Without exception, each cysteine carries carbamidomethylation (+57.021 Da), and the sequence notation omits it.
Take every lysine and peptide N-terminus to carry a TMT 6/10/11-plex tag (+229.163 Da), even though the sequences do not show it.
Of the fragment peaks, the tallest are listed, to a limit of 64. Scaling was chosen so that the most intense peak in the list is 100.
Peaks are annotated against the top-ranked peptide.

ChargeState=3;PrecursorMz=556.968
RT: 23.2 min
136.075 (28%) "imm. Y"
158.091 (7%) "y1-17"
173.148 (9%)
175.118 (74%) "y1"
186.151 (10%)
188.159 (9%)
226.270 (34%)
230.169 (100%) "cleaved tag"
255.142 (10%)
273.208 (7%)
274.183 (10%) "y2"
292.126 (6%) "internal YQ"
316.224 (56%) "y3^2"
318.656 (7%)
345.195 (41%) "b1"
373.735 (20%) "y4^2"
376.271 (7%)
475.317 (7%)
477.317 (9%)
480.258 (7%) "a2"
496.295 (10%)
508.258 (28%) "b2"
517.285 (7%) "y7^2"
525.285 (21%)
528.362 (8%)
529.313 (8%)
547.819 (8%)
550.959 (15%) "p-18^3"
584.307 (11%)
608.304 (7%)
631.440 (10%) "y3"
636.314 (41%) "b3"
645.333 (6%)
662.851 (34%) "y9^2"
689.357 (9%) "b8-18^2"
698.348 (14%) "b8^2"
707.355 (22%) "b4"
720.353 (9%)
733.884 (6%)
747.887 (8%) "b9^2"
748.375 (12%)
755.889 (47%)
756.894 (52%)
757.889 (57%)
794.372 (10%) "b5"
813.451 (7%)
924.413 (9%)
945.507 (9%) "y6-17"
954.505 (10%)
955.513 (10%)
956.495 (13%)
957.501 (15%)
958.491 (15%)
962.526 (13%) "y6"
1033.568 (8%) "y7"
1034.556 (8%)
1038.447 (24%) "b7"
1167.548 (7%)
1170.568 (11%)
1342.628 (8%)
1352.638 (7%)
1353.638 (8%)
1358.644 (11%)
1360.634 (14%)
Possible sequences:
#1 DYQASEDKVR, probability 0.99
Mods: only the fixed ones; Elemental formula: C66[13C]8H119N17[15N]2O24; Cleavages seen: 9 of 9; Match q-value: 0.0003; Stretches of unproven order: none

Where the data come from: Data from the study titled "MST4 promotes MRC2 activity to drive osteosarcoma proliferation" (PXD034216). The analysed material came from Homo sapiens. The sample: strain: SaOS-2; material: osteosarcoma cells; tmt mix: MST4 overexpression and empty vector control, three replicates each. Peptides were produced with trypsin as the protease. MS instrument: Orbitrap Fusion | fragmentation: HCD.